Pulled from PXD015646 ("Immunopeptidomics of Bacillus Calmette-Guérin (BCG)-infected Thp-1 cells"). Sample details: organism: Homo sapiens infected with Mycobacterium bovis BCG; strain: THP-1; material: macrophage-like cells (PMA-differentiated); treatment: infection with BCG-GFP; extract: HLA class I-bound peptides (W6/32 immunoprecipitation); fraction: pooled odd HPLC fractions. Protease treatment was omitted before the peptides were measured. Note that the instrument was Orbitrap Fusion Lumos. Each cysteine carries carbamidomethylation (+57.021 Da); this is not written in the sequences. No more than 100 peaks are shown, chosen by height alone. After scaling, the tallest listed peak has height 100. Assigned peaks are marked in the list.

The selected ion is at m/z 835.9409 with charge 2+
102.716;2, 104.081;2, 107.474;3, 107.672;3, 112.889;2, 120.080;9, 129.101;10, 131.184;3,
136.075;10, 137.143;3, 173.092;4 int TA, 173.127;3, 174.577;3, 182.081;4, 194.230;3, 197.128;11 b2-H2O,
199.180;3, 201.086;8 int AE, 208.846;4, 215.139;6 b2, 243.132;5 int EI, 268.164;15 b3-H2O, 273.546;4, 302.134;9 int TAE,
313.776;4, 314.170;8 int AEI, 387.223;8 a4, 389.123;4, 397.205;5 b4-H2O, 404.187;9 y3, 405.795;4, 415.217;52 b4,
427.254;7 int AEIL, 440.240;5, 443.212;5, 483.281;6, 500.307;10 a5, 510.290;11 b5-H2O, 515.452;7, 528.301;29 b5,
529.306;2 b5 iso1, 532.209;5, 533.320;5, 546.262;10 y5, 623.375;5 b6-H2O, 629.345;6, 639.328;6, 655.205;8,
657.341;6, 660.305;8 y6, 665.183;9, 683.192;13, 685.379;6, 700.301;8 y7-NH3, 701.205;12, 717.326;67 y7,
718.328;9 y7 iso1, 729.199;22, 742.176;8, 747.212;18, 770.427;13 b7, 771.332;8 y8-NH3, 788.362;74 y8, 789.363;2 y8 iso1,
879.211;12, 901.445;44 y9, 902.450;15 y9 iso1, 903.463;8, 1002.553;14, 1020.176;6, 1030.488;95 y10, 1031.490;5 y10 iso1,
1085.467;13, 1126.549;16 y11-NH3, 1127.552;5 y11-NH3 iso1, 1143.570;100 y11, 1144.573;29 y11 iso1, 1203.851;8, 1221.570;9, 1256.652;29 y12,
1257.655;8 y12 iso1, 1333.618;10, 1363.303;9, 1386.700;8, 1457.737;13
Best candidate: LTAEILELAGNAARDN [secure]
Theoretical neutral mass: 1669.8635 Da
Bonds covered: 10 of 15
Neutral mass: 1669.867 Da
Order not shown by the fragments: L1-T2, A3-E4, R14-N16